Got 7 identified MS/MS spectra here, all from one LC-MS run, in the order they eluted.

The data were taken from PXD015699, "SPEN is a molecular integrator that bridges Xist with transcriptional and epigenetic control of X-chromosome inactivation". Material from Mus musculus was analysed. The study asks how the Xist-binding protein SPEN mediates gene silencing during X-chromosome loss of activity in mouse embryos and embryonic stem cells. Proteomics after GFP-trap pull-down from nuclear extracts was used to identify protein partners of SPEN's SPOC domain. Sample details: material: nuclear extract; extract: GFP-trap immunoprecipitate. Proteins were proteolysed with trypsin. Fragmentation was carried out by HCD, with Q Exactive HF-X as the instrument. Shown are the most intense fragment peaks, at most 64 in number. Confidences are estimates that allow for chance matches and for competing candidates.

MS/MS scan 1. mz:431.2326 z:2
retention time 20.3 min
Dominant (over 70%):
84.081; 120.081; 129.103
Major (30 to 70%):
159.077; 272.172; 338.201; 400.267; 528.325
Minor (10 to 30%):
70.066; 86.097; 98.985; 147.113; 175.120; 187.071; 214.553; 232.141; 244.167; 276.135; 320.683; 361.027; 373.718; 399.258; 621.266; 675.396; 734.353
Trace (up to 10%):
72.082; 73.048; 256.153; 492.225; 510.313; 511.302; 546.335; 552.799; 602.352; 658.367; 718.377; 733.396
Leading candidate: DAFQKPR
Probability correct: 0.99
PTMs: none
Mass error: +0.2 ppm
Explained intensity: 64%
Bonds covered: 6 of 6
Precursor neutral mass: 860.451 Da
Fragment annotation: y1 +R = 175.120, y2 +P = 272.172, y3 +K = 400.267, y4 +Q = 528.325, y5 +F = 675.396, y5^2 = 338.201, y6^2 +A = 373.718, b2 +DA = 187.071, y4-18 = 510.313, y4-17 = 511.302, y4-17^2 = 256.153, y5-17 = 658.367, a2 = 159.077, internal FQ = 276.135, imm(P) = 70.066, imm(K-17) = 84.081, imm(F) = 120.081

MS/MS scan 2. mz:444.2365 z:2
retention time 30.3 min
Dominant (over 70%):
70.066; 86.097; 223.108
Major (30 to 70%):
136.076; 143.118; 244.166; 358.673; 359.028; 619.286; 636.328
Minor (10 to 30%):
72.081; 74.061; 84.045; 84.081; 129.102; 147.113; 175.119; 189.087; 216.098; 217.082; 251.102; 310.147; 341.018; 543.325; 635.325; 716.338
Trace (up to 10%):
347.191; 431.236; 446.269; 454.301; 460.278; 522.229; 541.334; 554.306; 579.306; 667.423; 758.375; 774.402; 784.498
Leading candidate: TNMSPIPK
Probability correct: 0.98
PTMs: none
Mass error: +0.2 ppm
Explained intensity: 31%
Bonds covered: 5 of 7
Precursor neutral mass: 886.458 Da
Fragment annotation: y1 +K = 147.113, y2 +P = 244.166, y4 +PI = 454.301, y5 +S = 541.334, b2 +TN = 216.098, y1-18 = 129.102, a1 = 74.061, imm(P) = 70.066, imm(K-17) = 84.081, imm(L/I) = 86.097

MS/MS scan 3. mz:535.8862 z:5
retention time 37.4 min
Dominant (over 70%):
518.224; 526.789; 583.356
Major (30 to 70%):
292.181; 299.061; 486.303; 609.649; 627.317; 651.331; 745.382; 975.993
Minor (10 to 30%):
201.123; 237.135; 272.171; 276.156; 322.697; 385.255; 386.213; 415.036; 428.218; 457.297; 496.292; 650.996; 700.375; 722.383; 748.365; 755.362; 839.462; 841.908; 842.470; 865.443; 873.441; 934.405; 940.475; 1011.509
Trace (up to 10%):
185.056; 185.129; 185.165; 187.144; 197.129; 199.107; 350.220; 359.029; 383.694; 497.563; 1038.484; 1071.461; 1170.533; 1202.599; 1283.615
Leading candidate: AVVHEPREGPEPRPEGAAAAAPTLPR
Probability correct: 0.90
PTMs: none
Mass error: +0.3 ppm
Explained intensity: 36%
Bonds covered: 7 of 25
Precursor neutral mass: 2674.395 Da
Fragment annotation: y2 +PR = 272.171, y3 +L = 385.255, y4 +T = 486.303, y5 +P = 583.356, y5^2 = 292.181, b18^2 = 940.475, b18^3 = 627.317, b19^2 +A = 975.993, b19^3 = 650.996, b20^2 +A = 1011.509, b7-18^2 = 386.213, b19^3 iso1 = 651.331

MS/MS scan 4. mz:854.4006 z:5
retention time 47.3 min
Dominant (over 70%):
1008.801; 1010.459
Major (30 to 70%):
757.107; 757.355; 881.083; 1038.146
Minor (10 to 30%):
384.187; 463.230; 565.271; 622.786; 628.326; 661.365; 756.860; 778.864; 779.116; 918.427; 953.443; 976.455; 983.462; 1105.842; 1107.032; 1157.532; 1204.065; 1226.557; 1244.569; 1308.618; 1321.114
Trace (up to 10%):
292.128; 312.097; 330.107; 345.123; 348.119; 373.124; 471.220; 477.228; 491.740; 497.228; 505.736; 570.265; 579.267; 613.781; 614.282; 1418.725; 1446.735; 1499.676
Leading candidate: FGSPHADQLGFSPSAQPHGHTFNQSSSSQWRQDALSSQR
Probability correct: 0.90
PTMs: none
Mass error: +1.4 ppm
Explained intensity: 61%
Bonds covered: 11 of 38
Precursor neutral mass: 4266.967 Da
Fragment annotation: y6 = 661.365, y19^2 = 1107.032, y21^2 +GH = 1204.065, y23^2 +PH = 1321.114, y23^3 = 881.083, y26^3 +SAQ = 976.455, y27^3 +P = 1008.801, y30^3 +GFS = 1105.842, b3 +FGS = 292.128, b9 = 953.443, b9^2 = 477.228, b10 +G = 1010.459, b10^2 = 505.736, b11 +F = 1157.532, b11^2 = 579.267, b12 +S = 1244.569, b12^2 = 622.786, b15 +PSA = 1499.676, b10-17^2 = 497.228, b11-18^2 = 570.265, b12-18 = 1226.557, b12-18^2 = 613.781, b12-17^2 = 614.282, internal PSAQ = 384.187

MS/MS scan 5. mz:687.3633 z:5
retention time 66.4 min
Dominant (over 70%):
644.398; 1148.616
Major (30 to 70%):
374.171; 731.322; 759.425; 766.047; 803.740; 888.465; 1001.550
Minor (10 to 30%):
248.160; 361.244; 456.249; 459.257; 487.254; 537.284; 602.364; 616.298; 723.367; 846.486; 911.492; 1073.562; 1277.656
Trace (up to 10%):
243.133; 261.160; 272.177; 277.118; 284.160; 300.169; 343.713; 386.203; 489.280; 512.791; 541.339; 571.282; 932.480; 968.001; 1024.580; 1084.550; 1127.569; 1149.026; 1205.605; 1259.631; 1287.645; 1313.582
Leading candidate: LIKGEAGQNLLETMAHDRLSQSGHMLLNLSR
Probability correct: 0.90
PTMs: none
Mass error: +1.0 ppm
Explained intensity: 23%
Bonds covered: 9 of 30
Precursor neutral mass: 3431.780 Da
Fragment annotation: y4 = 489.280, y5 +L = 602.364, y7 +ML = 846.486, y16^2 = 932.480, y17^2 +A = 968.001, y20^3 +ETM = 766.047, y21^3 +L = 803.740, b5 = 541.339, b9 = 911.492, b9^2 = 456.249, b10 +L = 1024.580, b10^2 = 512.791, internal KGEA = 386.203

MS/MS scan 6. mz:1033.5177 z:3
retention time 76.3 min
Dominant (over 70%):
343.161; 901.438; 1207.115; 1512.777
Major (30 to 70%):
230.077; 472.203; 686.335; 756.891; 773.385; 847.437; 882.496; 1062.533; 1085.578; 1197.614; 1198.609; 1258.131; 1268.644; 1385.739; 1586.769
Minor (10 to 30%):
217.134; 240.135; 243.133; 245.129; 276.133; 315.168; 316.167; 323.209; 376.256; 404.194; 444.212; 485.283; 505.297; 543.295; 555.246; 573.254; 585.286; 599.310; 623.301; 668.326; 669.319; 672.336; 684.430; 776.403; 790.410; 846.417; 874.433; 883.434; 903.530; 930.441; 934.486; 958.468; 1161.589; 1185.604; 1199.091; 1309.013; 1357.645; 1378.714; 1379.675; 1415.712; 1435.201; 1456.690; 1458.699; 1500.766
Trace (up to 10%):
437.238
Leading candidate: NDIELTPPKGYETQPFAWETYLEKTK
Probability correct: 0.99
PTMs: none
Mass error: +0.9 ppm
Explained intensity: 56%
Bonds covered: 14 of 25
Precursor neutral mass: 3097.531 Da
Fragment annotation: y3 +KTK = 376.256, y4 +E = 505.297, y7 +TYL = 882.496, y9 +WE = 1197.614, y9^2 = 599.310, y10 +A = 1268.644, y11 +F = 1415.712, y12 +P = 1512.777, y12^2 = 756.891, y20^2 = 1207.115, y23^2 +ELT = 1378.714, b2 +ND = 230.077, b3 +I = 343.161, b4 +E = 472.203, b5 +L = 585.286, b6 +T = 686.335, b12 = 1357.645, b13 +T = 1458.699, b14 +Q = 1586.769, y20-17^2 = 1198.609, b6-18 = 668.326, b6-17 = 669.319, a3 = 315.168, internal PF-28 = 217.134, internal IE = 243.133, internal PF = 245.129, internal PFA = 316.167, internal PPK = 323.209, internal PPKGY = 543.295, internal PPKGYE = 672.336

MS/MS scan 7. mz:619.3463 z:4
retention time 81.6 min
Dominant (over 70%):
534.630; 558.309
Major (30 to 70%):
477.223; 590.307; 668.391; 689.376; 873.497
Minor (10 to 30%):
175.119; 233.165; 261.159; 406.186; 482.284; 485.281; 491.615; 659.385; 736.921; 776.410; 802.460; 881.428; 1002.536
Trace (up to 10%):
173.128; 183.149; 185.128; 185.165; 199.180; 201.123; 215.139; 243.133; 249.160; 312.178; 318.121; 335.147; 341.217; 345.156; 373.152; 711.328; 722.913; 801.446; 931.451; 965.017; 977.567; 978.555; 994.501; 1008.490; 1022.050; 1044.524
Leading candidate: RVEAPRLIEALSHEAIVLAACGR
Probability correct: 0.90
PTMs: none
Mass error: -1.1 ppm
Explained intensity: 80%
Bonds covered: 10 of 22
Precursor neutral mass: 2473.356 Da
Fragment annotation: y1 +R = 175.119, y3 +CG = 335.147, y4 +A = 406.186, y5 +A = 477.223, y6 +L = 590.307, y7 +V = 689.376, y8 +I = 802.460, y9 +A = 873.497, y10 +E = 1002.536, b12^2 = 668.391, b13^2 +H = 736.921, b13^3 = 491.615, b14^2 +E = 801.446, b14^3 = 534.630, b15^3 +A = 558.309, y3-17 = 318.121, b12-18^2 = 659.385, internal LS-28 = 173.128, internal AL = 185.128, internal LS = 201.123, internal IE-28 = 215.139, internal IE = 243.133